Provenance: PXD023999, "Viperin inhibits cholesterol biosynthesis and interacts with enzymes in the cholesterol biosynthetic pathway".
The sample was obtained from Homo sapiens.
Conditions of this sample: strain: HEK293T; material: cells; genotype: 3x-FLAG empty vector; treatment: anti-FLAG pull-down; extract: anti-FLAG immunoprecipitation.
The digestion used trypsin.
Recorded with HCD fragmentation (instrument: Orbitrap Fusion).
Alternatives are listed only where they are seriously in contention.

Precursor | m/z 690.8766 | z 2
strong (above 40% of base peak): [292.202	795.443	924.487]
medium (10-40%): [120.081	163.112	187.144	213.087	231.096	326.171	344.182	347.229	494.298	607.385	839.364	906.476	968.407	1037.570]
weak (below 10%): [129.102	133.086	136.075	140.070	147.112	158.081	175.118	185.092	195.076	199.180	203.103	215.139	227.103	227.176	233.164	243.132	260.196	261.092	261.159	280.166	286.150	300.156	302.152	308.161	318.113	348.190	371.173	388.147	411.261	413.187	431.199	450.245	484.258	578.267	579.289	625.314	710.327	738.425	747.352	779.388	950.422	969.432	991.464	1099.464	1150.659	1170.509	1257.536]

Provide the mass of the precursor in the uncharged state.
Take the m/z, subtract 1.00728, multiply what remains by 2, and you get 1379.739 Da.

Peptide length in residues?
It contains 12 residues.

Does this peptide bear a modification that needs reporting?
No modification to report.

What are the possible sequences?
ETLLEGMLFSLK
Confidence in the match: near certain, 99%

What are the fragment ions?
120.081 is F immonium; 129.102 is y1-18; 147.112 is y1; 187.144 is TL-28 internal; 199.180 is LL-28 internal; 203.103 is a2; 213.087 is b2-18; 215.139 is TL internal; 227.176 is LL internal; 231.096 is b2; 233.164 is LF-28 internal; 243.132 is LE internal; 260.196 is y2; 261.159 is LF internal; 300.156 is LEG internal; 302.152 is GML internal; 318.113 is EGM internal; 326.171 is b3-18; 344.182 is b3; 347.229 is y3; 348.190 is LFS internal; 431.199 is LEGM internal; 494.298 is y4; 607.385 is y5; 625.314 is b6-18; 738.425 is y6; 795.443 is y7; 906.476 is y8-18; 924.487 is y8; 1037.570 is y9; 1150.659 is y10

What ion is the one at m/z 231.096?
m/z 231.096: b2, the first 2 residues (ET), charge 1+.